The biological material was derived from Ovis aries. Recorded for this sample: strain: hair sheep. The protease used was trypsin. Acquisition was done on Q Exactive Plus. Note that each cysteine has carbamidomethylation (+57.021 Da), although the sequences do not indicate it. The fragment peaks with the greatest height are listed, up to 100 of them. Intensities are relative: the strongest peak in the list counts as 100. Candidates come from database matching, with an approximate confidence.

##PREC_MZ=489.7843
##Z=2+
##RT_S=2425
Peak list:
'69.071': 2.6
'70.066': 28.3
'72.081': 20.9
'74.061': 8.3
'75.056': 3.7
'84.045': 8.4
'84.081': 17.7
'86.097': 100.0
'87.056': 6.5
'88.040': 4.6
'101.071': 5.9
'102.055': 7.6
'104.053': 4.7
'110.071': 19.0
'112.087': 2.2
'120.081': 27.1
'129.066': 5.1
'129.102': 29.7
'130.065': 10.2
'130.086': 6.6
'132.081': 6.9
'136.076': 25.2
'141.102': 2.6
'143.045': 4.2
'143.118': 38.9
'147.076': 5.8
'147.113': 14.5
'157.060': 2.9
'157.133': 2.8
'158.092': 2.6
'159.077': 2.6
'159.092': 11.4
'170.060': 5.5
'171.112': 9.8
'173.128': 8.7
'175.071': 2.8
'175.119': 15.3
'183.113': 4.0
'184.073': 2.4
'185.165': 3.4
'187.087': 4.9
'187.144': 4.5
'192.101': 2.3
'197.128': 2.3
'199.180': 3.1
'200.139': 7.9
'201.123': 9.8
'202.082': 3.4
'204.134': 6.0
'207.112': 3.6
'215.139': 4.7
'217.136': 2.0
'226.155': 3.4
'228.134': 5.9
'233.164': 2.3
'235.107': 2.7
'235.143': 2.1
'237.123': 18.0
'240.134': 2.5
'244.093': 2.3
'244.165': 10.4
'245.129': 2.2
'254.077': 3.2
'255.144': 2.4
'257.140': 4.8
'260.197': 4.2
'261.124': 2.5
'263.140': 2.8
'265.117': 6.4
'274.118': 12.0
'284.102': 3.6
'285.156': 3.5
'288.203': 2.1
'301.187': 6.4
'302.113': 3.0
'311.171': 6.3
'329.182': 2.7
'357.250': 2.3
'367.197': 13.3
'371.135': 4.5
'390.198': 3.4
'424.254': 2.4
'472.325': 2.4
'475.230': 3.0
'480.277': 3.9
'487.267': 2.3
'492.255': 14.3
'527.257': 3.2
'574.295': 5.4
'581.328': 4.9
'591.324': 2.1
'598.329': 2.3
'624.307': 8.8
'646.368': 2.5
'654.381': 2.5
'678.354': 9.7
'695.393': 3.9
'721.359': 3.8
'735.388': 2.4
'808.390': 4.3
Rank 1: GINITIYGK (confidence 99%)
Precursor error: -0.5 ppm | Explained intensity: 39% | Backbone bonds with an ion: 7 of 8 | Order taken from the database: G1-I2
Peaks accounted for: imm(T) (74.06), imm(K-NH3) (84.08), imm(L/I) (86.10), imm(N) (87.06), y1-H2O (129.10), y1-NH3 (130.09), imm(Y) (136.08), a2 (143.12), y1 (147.11), b2 (171.11), y2 (204.13), b3 (285.16), internal NIT-H2O (311.17), internal NIT (329.18), y3 (367.20), y4 (480.28), y5 (581.33)